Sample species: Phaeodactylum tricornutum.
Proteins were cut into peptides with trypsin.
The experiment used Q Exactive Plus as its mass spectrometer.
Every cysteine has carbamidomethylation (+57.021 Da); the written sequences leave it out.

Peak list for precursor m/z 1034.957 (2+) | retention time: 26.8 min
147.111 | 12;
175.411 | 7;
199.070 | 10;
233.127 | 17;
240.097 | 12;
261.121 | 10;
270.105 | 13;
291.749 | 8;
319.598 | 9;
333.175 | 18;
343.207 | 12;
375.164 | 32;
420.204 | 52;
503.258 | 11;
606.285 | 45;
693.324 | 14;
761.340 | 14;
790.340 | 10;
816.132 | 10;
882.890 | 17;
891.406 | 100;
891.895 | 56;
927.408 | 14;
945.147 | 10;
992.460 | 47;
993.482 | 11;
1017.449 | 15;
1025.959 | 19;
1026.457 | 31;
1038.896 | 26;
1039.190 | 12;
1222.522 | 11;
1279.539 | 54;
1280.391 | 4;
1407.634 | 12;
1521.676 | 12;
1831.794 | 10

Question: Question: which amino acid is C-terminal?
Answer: K, lysine.

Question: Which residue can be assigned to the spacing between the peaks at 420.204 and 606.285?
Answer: The gap amounts to 186.081; the matching residue is tryptophan (W) at residue mass 186.079.

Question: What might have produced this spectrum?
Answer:
#1 ESAPYNKGDDTPTSWSGEK [99%]

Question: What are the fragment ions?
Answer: y1 147.111, b2-H2O 199.070, internal PY-CO 233.127, internal PY 261.121, b3-H2O 270.105, y3 333.175, internal PYN 375.164, y4 420.204, internal PYNK 503.258, y5 606.285, y6 693.324, y14++ 761.340, y16-NH3++ 882.890, y8 891.406, y9 992.460, parent-H2O++ 1025.959, parent-H2O++ 13C 1026.457, y11 1222.522, y12 1279.539, y13 1407.634, y14 1521.676